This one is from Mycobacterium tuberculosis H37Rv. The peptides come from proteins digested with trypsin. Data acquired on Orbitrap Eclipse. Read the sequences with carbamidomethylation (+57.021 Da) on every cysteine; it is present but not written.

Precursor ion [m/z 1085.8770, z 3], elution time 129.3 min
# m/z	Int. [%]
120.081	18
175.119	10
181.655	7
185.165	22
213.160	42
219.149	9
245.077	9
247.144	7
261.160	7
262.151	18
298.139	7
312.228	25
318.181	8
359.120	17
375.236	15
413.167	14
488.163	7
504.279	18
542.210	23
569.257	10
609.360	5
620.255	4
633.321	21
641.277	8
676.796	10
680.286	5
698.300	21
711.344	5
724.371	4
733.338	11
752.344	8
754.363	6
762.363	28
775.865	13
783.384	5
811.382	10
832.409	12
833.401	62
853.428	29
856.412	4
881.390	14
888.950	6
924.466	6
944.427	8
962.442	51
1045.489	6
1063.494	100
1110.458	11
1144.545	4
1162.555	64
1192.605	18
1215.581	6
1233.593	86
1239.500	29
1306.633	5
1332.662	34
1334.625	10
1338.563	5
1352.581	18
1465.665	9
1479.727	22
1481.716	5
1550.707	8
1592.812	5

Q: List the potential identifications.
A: VIVPEADEPLEGGDELLFVAVTEAEEELSR 99%

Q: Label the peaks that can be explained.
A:
mz,ion
120.08,imm F
175.12,y1
185.17,a2
213.16,b2
219.15,internal FV-CO
245.08,internal DE
247.14,internal FV
261.16,internal LF
262.15,y2
298.14,internal PEA
312.23,b3
318.18,internal FVA
359.12,internal EGGD
375.24,y3
413.17,internal PEAD
504.28,y4
542.21,internal PEADE
569.26,internal PLEGGD
609.36,b6
633.32,y5
762.36,y6
833.40,y7
853.43,b8
944.43,y8-H2O
962.44,y8
1045.49,y9-H2O
1063.49,y9
1144.55,y10-H2O
1162.56,y10
1192.61,b11
1215.58,y11-H2O
1233.59,y11
1332.66,y12
1479.73,y13
1550.71,b15
1592.81,y14

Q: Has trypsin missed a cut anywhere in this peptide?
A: Missed cleavages: none.

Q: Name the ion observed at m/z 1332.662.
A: At m/z 1332.662: y12, corresponding to the last 12 residues (VAVTEAEEELSR), charge 1+.

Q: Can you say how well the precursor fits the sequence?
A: Compared with the calculated m/z (1085.8767), the error amounts to +0.3 ppm.